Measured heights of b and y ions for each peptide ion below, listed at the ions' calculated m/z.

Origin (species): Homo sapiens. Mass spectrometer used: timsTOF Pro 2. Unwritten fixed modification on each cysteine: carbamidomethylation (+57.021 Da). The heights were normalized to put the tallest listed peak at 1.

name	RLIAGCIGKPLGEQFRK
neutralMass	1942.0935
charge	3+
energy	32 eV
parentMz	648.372
mz	rel_int	ion
336.187	0.706	b6^2
485.287	0.706	b9^2
487.775	0.905	y8^2
511.335	0.308	b5
533.813	0.474	b10^2
551.822	0.407	y9^2
578.341	0.531	y4
580.333	0.645	y10^2
590.355	0.441	b11^2
618.866	0.460	b12^2
671.366	0.355	b6
707.383	0.417	y5
764.405	1.000	y6
780.919	0.232	y14^2
784.450	0.275	b7
841.471	0.564	b8
877.489	0.446	y7
894.003	0.564	y16^2
899.001	0.237	b16^2
969.566	0.664	b9
974.542	0.621	y8
1102.637	0.052	y9
1159.658	0.114	y10
$$$$

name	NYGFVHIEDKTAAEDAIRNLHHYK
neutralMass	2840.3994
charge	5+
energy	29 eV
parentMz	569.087
mz	rel_int	ion
310.176	0.730	y2
447.235	0.615	y3
576.325	0.689	y9^2
584.294	0.741	y4
602.293	0.489	b10^2
633.839	1.000	y10^2
688.336	0.201	b12^2
697.378	0.437	y5
698.360	0.592	y11^2
733.879	0.615	y12^2
769.397	0.598	y13^2
788.376	0.753	b14^2
819.921	0.517	y14^2
883.968	0.609	y15^2
1062.545	0.345	y18^2
$$$$

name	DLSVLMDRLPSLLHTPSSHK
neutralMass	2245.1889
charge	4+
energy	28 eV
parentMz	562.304
mz	rel_int	ion
316.150	0.812	b3
397.201	0.978	y7^2
555.289	0.421	y5
656.336	0.646	y6
727.408	0.496	b13^2
736.920	1.000	y13^2
793.395	0.444	y7
795.937	0.466	b14^2
859.954	0.790	y15^2
906.479	0.391	y8
930.471	0.128	b8
$$$$

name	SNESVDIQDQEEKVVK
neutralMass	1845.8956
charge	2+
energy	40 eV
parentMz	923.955
mz	rel_int	ion
331.125	0.814	b3
418.157	1.000	b4
473.345	0.516	y4
517.225	0.823	b5
602.387	0.823	y5
632.252	0.532	b6
859.488	0.597	y7
1102.574	0.403	y9
1330.685	0.919	y11
1374.566	0.089	b12
$$$$

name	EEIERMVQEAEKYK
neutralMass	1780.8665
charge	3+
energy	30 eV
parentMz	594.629
mz	rel_int	ion
310.176	0.750	y2
319.679	0.671	y5^2
438.271	0.841	y3
497.764	0.622	y8^2
567.314	0.329	y4
572.769	0.579	b9^2
638.351	0.451	y5
641.335	0.817	y10^2
657.320	0.518	b5
705.856	0.634	y11^2
762.398	0.951	y12^2
767.393	0.890	y6
788.361	0.268	b6
818.388	0.226	b13^2
826.919	0.665	y13^2
895.452	1.000	y7
994.520	0.311	y8
$$$$